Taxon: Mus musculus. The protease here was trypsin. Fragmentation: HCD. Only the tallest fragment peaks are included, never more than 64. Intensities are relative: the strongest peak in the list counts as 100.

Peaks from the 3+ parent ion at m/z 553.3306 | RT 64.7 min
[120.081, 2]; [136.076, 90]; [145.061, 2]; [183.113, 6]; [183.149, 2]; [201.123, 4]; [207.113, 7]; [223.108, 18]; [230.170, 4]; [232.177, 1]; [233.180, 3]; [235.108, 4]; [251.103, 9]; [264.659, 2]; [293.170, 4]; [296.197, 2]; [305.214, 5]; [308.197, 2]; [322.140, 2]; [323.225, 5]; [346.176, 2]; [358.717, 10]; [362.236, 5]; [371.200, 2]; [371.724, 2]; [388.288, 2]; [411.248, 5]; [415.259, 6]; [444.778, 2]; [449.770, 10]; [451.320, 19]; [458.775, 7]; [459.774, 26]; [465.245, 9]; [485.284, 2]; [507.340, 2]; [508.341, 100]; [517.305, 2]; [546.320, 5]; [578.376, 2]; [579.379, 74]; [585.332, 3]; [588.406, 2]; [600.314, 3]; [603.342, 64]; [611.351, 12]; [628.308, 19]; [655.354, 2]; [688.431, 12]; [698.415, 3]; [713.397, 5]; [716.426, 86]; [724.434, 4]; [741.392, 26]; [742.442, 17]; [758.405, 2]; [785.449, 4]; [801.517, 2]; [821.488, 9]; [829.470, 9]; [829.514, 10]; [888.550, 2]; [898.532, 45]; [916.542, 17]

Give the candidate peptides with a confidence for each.
(tmtpro)-GPSGLLSYAGK(tmtpro)
Confidence: 99%
Next best: none

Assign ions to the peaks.
136.076 is immonium Y | 145.061 is int(SG) | 183.113 is int(LS-H2O) | 201.123 is int(LS) | 207.113 is int(YA-CO) | 223.108 is int(SY-CO) | 235.108 is int(YA) | 251.103 is int(SY) | 305.214 is tag ion | 322.140 is int(SYA) | 362.236 is b1 | 371.724 is y4++ | 451.320 is y1 | 508.341 is y2 | 546.320 is b3 | 579.379 is y3 | 585.332 is b4-H2O | 603.342 is b4 | 688.431 is a5 | 698.415 is b5-H2O | 716.426 is b5 | 724.434 is y4-H2O | 742.442 is y4 | 801.517 is a6 | 829.470 is y5 | 829.514 is b6 | 888.550 is a7 | 898.532 is b7-H2O | 916.542 is b7

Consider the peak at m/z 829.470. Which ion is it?
Ion: y5. m/z: 829.470. Corresponds to the last 5 residues (SYAGK), charge 1+.

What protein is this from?
NADH-cytochrome b5 reductase 1 (Cyb5r1, Q9DB73), residues 148 to 158.